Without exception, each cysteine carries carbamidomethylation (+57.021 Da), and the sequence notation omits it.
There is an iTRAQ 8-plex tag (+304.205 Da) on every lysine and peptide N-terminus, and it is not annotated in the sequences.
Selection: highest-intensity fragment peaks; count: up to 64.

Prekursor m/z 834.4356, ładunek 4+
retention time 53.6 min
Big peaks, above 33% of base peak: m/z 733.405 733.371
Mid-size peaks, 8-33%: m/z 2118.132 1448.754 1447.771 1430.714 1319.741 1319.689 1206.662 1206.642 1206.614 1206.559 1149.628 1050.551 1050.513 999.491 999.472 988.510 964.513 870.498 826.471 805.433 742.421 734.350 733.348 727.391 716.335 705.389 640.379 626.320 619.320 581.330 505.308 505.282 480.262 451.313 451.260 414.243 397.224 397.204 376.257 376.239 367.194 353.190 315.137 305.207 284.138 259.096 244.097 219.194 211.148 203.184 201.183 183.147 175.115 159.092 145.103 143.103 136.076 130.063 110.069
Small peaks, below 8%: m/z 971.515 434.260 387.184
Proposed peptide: AENNPWVTPIADQFQLGVSHVFEYIR - 90%
PTMs: only the fixed ones; Elemental formula: C147[13C]7H228N39[15N]O43; Calculated mass: 3333.7089 Da; Precursor error: +1.3 ppm; Matched intensity: 31%; Bond coverage: 8 of 25; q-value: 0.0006; Protein's organism: Felis catus; Measured neutral mass: 3333.713 Da
Fragment matches: 733.371 -> b(4); 1050.551 -> y(8); 1206.614 -> y(10); 451.260 -> y(3); 1319.689 -> y(11); 727.391 -> y(5); 110.069 -> imm H; 1430.714 -> y(12)-NH3; 1447.771 -> y(12); 999.491 -> b(6)-NH3; 159.092 -> imm W; 136.076 -> imm Y; 397.204 -> internal PIAD; 1149.628 -> y(9)

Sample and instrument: In terms of species, the sample is from Felis catus. Digestion: trypsin. For these measurements the instrument was TripleTOF 5600.